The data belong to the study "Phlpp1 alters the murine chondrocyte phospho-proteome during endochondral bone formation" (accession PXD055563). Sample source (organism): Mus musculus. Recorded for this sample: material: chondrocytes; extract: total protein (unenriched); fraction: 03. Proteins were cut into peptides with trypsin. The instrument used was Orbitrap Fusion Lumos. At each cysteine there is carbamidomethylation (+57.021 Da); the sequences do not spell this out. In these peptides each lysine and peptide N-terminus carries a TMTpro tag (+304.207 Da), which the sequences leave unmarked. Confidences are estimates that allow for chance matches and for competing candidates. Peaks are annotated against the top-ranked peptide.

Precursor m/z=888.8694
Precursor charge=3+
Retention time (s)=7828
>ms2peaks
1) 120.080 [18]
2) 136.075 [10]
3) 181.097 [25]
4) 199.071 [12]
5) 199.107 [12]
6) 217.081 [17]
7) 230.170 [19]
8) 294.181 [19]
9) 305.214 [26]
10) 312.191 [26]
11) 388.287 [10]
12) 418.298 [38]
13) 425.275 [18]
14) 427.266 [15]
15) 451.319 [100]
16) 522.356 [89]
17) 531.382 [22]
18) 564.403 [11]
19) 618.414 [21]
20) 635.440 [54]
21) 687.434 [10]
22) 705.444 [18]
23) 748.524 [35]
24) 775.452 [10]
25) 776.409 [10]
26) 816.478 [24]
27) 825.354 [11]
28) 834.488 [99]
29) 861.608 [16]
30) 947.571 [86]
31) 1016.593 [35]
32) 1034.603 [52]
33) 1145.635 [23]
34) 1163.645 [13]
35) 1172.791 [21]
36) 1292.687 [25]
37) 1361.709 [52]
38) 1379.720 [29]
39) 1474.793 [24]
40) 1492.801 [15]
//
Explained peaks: y1 451.319, y2 522.356, y3 635.440, y4 748.524, y5 861.608, y8 1172.791, b1 418.298, b2 531.382, b3 618.414, b4 705.444, b5 834.488, b6 947.571, b7 1034.603, b8 1163.645, b9 1292.687, b10 1379.720, b11 1492.801, b4-H2O 687.434, b5-H2O 816.478, b7-H2O 1016.593, b8-H2O 1145.635, b10-H2O 1361.709, b11-H2O 1474.793, int(PT-H2O) 181.097, int(SE-H2O) 199.071, int(PT) 199.107, int(SE) 217.081, int(LPT-H2O) 294.181, int(LPT) 312.191, int(LPTL) 425.275, tag ion 305.214
First choice: ILSSELSEESLPTLLLIAK (confidence 0.99)
Modified residues: only the fixed ones
Formula: C109[13C]14H212N22[15N]4O37
Backbone bonds with an ion: 16 of 18
From protein: Kinetochore-associated protein 1 (Kntc1, Q8C3Y4)
Residues: 1606-1624
Species: Mus musculus